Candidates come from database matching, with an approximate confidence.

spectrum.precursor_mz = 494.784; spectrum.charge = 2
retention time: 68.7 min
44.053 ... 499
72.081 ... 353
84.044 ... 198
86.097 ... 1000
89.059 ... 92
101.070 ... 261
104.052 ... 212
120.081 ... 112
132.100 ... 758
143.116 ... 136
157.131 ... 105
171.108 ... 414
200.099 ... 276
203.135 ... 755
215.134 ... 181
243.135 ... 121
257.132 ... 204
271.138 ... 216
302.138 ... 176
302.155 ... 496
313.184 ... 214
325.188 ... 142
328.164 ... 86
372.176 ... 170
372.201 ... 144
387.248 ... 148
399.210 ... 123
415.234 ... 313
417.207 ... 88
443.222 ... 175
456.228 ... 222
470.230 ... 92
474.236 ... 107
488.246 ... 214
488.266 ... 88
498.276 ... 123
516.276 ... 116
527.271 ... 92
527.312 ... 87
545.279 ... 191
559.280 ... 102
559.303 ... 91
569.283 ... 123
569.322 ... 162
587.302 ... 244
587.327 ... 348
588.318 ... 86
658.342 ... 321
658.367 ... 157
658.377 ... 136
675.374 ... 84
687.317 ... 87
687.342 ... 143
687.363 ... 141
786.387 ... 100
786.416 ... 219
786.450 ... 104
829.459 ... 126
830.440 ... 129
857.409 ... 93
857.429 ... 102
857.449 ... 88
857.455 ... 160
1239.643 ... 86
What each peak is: 72.081 [Imm-V], 84.044 [Imm-Q-NH3], 86.097 [Imm-L/I], 101.070 [Imm-Q], 104.052 [Imm-M], 132.100 [y1], 143.116 [a2], 171.108 [b2], 200.099 [int(AQ)], 203.135 [y2], 215.134 [int(IT)], 271.138 [int(AAQ)], 302.155 [b3], 313.184 [y3-H2O], 415.234 [b4], 456.228 [y5-NH3], 498.276 [b5-H2O], 516.276 [b5], 569.322 [b6-H2O], 587.327 [b6], 658.367 [b7], 786.416 [b8], 829.459 [a9], 857.455 [b9]
Peptide candidates:
1) VAMITAAQAL (0.99)
PTMs: none; Matched intensity: 57%; Cleavages seen: 8 of 9; Protein: Phosphate acetyltransferase (Lreu_0398, A5VIJ3); Residues: 315-324; Organism: Limosilactobacillus reuteri; Precursor neutral mass: 987.553 Da; Order not fixed by the main ion series: V1-A2

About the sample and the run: Recorded for this sample: organism: Lactobacillus reuteri; strain: ATCC 23272; material: cell pellet; time: 60 h growth; medium: MRS broth, anaerobic. The proteins had been digested by trypsin. The peptides were measured on TripleTOF 5600.